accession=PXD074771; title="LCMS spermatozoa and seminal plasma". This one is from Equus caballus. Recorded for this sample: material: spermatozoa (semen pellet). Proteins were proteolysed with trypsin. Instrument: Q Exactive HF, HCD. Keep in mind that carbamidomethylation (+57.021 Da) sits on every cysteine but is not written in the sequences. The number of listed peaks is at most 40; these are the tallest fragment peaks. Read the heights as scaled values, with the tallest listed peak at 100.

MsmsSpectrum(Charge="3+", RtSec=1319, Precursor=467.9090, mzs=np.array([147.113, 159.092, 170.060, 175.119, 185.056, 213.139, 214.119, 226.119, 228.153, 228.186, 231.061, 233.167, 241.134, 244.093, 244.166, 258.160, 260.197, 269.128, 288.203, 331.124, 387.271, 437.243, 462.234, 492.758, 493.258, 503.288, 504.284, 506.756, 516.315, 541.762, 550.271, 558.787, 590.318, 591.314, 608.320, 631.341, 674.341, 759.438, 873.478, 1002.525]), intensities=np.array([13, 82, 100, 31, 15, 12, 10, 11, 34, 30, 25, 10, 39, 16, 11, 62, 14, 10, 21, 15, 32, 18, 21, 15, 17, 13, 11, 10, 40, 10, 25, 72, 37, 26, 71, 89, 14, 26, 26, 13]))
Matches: {"WVNENKDEVLR": "high, 99%"}
Mods: none; Theoretical neutral mass: 1400.7048 Da; Error: +0.2 ppm; Bond coverage: 10 of 10; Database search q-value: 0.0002; Observed mass: 1400.705 Da
Peak assignments:
631.341 y5
159.092 Imm-W
558.787 y9 2+
608.320 y10 2+
258.160 a2
516.315 y4
387.271 y3
175.119 y1
873.478 y7
759.438 y6
550.271 y9-NH3 2+
462.234 precursor-NH3 3+
288.203 y2
437.243 y7 2+
493.258 y8-H2O 2+ 13C
244.093 int. NE
492.758 y8-H2O 2+
1002.525 y8
214.119 int. VN